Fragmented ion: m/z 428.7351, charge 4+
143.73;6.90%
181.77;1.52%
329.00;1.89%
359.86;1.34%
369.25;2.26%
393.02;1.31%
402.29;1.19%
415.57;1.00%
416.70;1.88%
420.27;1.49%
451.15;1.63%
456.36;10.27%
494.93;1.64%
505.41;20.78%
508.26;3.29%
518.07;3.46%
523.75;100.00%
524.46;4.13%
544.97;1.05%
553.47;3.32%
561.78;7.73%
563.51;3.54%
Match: GLRHEVLEGNVGYLR 0.60 or other 0.40
Neutral mass: 1710.911 Da
Marked peaks: 508.26 -> y(4) | 553.47 -> b(10)^2

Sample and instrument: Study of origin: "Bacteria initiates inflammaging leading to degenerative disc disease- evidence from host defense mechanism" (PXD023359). Derived from Homo sapiens. Sample conditions: clinical group: normal disc. Digestion enzyme: trypsin. Fragmentation by CID; spectra measured on LTQ Orbitrap Velos. Expect fragment mass errors of up to 0.5 m/z.